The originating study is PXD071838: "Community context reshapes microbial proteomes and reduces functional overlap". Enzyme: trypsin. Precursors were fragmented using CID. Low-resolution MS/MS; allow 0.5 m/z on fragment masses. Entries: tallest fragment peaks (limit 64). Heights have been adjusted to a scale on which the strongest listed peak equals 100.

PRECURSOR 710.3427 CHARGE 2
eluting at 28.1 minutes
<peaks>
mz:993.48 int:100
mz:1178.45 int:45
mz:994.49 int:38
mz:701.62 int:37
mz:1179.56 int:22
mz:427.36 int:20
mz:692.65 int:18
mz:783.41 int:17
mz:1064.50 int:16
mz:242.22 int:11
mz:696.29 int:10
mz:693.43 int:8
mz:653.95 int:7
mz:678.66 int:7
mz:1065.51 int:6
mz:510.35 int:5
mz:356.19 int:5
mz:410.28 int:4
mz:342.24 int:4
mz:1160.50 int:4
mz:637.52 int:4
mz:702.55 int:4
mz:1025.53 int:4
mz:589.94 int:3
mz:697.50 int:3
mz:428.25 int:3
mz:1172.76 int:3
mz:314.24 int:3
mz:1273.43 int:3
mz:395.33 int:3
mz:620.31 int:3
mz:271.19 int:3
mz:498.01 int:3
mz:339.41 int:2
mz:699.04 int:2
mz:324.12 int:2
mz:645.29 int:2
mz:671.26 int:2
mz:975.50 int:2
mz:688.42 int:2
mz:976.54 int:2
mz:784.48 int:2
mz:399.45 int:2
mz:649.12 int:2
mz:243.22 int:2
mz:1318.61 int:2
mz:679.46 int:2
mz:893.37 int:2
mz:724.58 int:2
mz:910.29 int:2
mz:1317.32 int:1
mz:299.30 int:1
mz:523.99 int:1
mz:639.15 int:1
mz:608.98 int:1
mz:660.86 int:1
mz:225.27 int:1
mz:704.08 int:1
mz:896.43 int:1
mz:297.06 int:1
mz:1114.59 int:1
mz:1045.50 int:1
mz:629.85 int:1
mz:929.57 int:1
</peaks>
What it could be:
- IQNAPLSGEDM[+15.9949]TK [high]
Modified residues: oxidation on M11
Precursor mass error: -0.2 ppm
Measured neutral mass: 1418.671 Da
Annotation: 993.48: y9; 1178.45: y11; 994.49: y9 iso1; 701.62: precursor-H2O^2; 1179.56: y11 iso1; 427.36: b4; 783.41: y7; 1064.50: y10; 242.22: b2; 696.29: y6; 653.95: y12^2; 1065.51: y10 iso1; 510.35: y4; 356.19: b3; 410.28: b4-NH3; 1160.50: y11-H2O; 637.52: b6; 1025.53: b10; 589.94: y11^2; 428.25: b4 iso1; 1172.76: b11; 395.33: y3; 620.31: b6-NH3; 975.50: y9-H2O; 784.48: y7 iso1